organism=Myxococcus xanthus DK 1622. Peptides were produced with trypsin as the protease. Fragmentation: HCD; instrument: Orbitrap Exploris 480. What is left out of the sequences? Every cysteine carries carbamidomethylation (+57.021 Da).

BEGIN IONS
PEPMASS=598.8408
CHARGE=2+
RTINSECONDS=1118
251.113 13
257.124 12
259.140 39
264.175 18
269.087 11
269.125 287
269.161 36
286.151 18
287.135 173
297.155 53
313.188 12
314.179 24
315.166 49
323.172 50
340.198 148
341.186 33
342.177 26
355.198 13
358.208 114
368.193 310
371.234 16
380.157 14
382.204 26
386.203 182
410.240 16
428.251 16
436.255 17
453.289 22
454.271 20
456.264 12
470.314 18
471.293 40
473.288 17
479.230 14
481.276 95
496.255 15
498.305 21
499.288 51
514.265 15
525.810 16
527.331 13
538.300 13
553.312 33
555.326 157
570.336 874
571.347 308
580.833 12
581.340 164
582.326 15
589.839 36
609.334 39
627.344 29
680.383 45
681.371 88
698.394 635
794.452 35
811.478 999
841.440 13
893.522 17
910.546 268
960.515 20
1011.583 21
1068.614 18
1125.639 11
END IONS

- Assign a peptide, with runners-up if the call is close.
  AGGTVIQPNLAR
Confidence: 0.99

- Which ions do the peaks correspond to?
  [(259.140, "a4"), (269.125, "b4-H2O"), (287.135, "b4"), (315.166, "internal-GGTV"), (341.186, "y6-NH3^2"), (358.208, "a5"), (368.193, "b5-H2O"), (386.203, "b5"), (471.293, "a6"), (473.288, "y4"), (481.276, "b6-H2O"), (499.288, "b6"), (525.810, "y10-H2O^2"), (553.312, "y5-NH3"), (570.336, "y5"), (589.839, "parent-H2O^2"), (609.334, "b7-H2O"), (627.344, "b7"), (681.371, "y6-NH3"), (698.394, "y6"), (794.452, "y7-NH3"), (811.478, "y7"), (893.522, "y8-NH3"), (910.546, "y8"), (1068.614, "y10"), (1125.639, "y11")]

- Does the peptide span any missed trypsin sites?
  Missed sites: 0.

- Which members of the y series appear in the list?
  y4, y5, y6, y7, y8, y10 and y11.

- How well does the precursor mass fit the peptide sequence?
  The calculated value is m/z 598.8409, and the resulting error is -0.2 ppm.

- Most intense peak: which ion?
  The peak at m/z 811.478 comes from y7, that is, the last 7 residues (IQPNLAR), charge 1+.